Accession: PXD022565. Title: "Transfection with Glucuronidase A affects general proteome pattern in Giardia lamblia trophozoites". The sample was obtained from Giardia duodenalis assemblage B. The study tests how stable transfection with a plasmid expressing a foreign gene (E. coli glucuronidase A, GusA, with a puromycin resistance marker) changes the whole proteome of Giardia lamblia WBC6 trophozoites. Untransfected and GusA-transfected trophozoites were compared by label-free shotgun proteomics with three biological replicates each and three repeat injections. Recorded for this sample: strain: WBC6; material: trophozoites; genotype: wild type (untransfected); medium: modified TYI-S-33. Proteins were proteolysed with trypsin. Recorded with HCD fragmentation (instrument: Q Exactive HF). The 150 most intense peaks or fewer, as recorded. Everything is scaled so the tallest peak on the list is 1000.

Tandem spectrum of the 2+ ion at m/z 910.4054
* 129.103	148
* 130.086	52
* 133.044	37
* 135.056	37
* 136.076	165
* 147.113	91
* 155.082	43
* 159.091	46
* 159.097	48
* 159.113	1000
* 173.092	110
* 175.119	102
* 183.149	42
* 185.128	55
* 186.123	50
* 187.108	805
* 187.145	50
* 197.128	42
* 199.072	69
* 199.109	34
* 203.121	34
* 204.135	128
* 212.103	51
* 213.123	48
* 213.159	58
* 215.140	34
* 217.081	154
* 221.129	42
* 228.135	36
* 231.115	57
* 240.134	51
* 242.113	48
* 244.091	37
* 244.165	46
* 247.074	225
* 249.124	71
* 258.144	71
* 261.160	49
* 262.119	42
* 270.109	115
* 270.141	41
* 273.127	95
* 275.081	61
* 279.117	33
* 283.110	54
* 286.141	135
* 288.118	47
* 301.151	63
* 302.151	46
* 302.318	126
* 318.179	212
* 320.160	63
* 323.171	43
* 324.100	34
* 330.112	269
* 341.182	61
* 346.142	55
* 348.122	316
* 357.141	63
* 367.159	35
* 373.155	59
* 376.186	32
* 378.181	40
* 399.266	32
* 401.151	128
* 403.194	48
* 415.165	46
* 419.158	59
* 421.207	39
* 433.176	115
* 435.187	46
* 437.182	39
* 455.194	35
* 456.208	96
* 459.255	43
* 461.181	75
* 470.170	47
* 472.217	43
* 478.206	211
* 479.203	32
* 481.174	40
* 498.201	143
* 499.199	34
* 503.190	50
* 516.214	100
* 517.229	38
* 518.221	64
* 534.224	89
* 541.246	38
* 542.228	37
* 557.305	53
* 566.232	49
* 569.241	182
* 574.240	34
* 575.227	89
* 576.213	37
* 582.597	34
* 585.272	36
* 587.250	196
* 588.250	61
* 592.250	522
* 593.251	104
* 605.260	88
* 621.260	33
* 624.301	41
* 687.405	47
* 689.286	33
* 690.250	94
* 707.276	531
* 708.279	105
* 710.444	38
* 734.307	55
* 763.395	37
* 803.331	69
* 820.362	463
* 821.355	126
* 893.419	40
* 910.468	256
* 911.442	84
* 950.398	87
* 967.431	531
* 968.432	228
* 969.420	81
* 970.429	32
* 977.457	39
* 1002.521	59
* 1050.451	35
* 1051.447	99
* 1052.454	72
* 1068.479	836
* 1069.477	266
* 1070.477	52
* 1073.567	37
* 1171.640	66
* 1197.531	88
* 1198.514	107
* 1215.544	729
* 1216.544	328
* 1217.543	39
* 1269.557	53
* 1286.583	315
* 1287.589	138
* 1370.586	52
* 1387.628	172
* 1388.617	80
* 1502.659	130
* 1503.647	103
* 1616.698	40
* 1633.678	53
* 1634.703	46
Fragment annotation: y1-H2O = 129.103, y1-NH3 = 130.086, imm(C(cam)) = 133.044, y1 = 147.113, TA-H2O internal = 155.082, a2 = 159.113, TA internal = 173.092, y2-H2O = 186.123, b2 = 187.108, DT-H2O internal = 199.072, VM-CO internal = 203.121, y2 = 204.135, DT internal = 217.081, FT-CO internal = 221.129, VM internal = 231.115, MD internal = 247.074, FT internal = 249.124, FL internal = 261.160, DTA-H2O internal = 270.109, NC[Carbamidomethyl] internal = 275.081, DTA internal = 288.118, y3-NH3 = 301.151, TAF-H2O internal = 302.151, y3 = 318.179, TAF internal = 320.160, MDT-H2O internal = 330.112, VMD internal = 346.142, MDT internal = 348.122, FLD internal = 376.186, b4-H2O = 415.165, MDTA internal = 419.158, TAFT internal = 421.207, b4 = 433.176, DTAF internal = 435.187, y4-NH3 = 461.181, y4 = 478.206, LDNC[Carbamidomethyl] internal = 503.190, b5-H2O = 516.214, b5 = 534.224, y5-NH3 = 575.227, b6-H2O = 587.250, b6-H2O iso1 = 588.250, y5 = 592.250, y5 iso1 = 593.251, b6 = 605.260, y6-NH3 = 690.250, y6 = 707.276, y6 iso1 = 708.279, y7-NH3 = 803.331, y7 = 820.362, y8-NH3 = 950.398, y8 = 967.431, y8 iso1 = 968.432, y9-NH3 = 1051.447, y9-NH3 iso1 = 1052.454, y9 = 1068.479, y9 iso1 = 1069.477, y9 iso2 = 1070.477, y10-H2O = 1197.531, y10-NH3 = 1198.514, y10 = 1215.544, y10 iso1 = 1216.544, y10 iso2 = 1217.543, y11-NH3 = 1269.557, y11 = 1286.583, y11 iso1 = 1287.589, y12 = 1387.628
Best hit: SVMDTAFTFLDNC[Carbamidomethyl]NGK, firm, 99%
Theoretical neutral mass: 1818.7917 Da
Mass error: +2.5 ppm
Share of listed intensity explained: 70%
Precursor neutral mass: 1818.796 Da
Residues the ladder does not order: S1-V2, M3-D4